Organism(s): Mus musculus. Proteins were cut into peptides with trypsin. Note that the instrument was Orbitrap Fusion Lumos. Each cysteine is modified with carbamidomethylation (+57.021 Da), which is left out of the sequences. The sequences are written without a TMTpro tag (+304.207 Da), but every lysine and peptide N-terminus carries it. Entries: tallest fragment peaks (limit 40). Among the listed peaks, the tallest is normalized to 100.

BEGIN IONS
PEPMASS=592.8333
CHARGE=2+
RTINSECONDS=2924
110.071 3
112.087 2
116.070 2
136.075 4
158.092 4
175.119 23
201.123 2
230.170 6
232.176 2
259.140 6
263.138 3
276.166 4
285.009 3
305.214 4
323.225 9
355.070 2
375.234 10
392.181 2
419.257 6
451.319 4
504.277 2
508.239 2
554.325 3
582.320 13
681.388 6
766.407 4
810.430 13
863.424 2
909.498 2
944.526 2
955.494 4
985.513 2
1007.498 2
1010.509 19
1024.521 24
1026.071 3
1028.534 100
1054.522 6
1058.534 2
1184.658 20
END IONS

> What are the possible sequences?
NYVEVTR
Certainty: near certain

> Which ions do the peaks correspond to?
175.119: y1, 276.166: y2, 375.234: y3, 504.277: y4, 766.407: y6, 419.257: b1, 582.320: b2, 681.388: b3, 810.430: b4, 909.498: b5, 158.092: y1-NH3, 259.140: y2-NH3, 554.325: a2, 1184.658: precursor, 392.181: internal-YVE, 112.087: immonium R-NH3, 136.075: immonium Y, 305.214: whole tag

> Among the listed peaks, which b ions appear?
b1, b2, b3, b4 and b5.

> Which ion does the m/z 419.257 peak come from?
The m/z 419.257 peak is b1, meaning the first residue (N), charge 1+.

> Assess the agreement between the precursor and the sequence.
By calculation the m/z is 592.8334, which means an error of -0.1 ppm.